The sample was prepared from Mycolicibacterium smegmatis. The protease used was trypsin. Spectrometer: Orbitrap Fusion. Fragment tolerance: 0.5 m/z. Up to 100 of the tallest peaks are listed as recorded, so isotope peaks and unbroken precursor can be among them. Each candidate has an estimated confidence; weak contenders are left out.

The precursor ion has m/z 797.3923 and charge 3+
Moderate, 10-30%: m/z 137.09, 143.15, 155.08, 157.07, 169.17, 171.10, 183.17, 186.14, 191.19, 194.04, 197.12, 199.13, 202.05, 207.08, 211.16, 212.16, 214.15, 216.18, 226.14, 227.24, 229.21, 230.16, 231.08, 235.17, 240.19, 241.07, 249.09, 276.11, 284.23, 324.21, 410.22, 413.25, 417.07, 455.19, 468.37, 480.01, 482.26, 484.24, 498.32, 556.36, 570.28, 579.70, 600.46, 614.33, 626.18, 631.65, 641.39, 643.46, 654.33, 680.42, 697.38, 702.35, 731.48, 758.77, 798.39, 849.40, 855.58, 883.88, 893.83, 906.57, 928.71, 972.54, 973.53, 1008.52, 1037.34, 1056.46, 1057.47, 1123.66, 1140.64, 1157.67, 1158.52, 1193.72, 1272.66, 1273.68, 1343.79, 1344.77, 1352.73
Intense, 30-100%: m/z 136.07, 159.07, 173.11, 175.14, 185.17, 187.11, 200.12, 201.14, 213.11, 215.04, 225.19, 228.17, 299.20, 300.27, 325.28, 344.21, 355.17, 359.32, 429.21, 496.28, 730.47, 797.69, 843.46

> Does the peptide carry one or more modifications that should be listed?
Modifications to report: none.

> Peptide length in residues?
Residue count: 21.

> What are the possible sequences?
#1 VQAELDDLYADGQEISFHALR | 99%

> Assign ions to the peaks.
175.14 -> y1+, 359.32 -> y3+, 496.28 -> y4+, 643.46 -> y5+, 730.47 -> y6+, 843.46 -> y7+, 972.54 -> y8+, 1157.67 -> y10+, 1272.66 -> y11+, 1343.79 -> y12+, 228.17 -> b2+, 299.20 -> b3+, 1140.64 -> y10-NH3+, 211.16 -> b2-NH3+, 410.22 -> b4-H2O+, 200.12 -> a2+, 136.07 -> imm(Y), 731.48 -> y6+ 13C, 1158.52 -> y10+ 13C, 1273.68 -> y11+ 13C, 1344.77 -> y12+ 13C

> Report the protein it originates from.
Cytochrome P450 51 (MSMEG_5863, A0R4K2), residues 283 to 303.

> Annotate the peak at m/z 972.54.
The ion at m/z 972.54 is y8+, corresponding to the last 8 residues (EISFHALR), charge 1+.

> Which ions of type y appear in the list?
y1, y3, y4, y5, y6, y7, y8, y10, y11 and y12.